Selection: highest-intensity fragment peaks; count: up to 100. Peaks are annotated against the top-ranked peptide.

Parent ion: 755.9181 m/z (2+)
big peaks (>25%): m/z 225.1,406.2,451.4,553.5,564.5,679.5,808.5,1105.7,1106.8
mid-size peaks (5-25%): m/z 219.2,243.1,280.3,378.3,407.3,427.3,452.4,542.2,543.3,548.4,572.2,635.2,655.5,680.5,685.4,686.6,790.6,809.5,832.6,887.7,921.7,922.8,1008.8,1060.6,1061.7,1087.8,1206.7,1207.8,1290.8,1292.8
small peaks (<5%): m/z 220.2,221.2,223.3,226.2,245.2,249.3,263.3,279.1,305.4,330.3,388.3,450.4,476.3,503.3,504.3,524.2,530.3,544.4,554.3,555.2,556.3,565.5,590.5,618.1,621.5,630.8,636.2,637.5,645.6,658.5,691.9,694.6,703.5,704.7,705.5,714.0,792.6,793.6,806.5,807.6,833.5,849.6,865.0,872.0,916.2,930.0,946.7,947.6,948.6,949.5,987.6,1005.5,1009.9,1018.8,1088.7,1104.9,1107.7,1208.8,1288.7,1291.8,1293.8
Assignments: 451.4 y1; 564.5 y2; 679.5 y3; 808.5 y4; 921.7 y5; 1008.8 y6; 1105.7 y7; 553.5 y7++; 635.2 y8++; 243.1 b2; 406.2 b3; 503.3 b4; 590.5 b5; 703.5 b6; 832.6 b7; 947.6 b8; 1060.6 b9; 790.6 y4-H2O; 1087.8 y7-H2O; 225.1 b2-H2O; 388.3 b3-H2O; 685.4 b6-H2O; 378.3 a3; 407.3 b3 isotope; 452.4 y1 isotope; 565.5 y2 isotope; 680.5 y3 isotope; 686.6 b6-H2O isotope; 809.5 y4 isotope; 833.5 b7 isotope; 922.8 y5 isotope; 948.6 b8 isotope; 1009.9 y6 isotope; 1061.7 b9 isotope; 1106.8 y7 isotope
Leading candidate: (ac)-SLYPSLEDLK(itraq8) - 99%
Modifications: acetylation on the N-terminus and an iTRAQ 8-plex tag on K10; Elemental formula: C62[13C]7H111N14[15N]O22; Explained intensity: 73%; Bonds covered: 8 of 9; Source protein: Syntenin-1 (Sdcbp, Q9JI92); Protein positions: 2-11; Precursor neutral mass: 1509.822 Da

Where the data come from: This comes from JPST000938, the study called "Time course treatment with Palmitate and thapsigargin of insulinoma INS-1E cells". Organism of origin: Rattus rattus. Sample details: material: INS-1E insulinoma cells; strain: INS-1E. Protease used: trypsin. Note that the data were acquired on LTQ Orbitrap Velos with CID fragmentation. Low-resolution MS/MS; allow 0.5 m/z on fragment masses.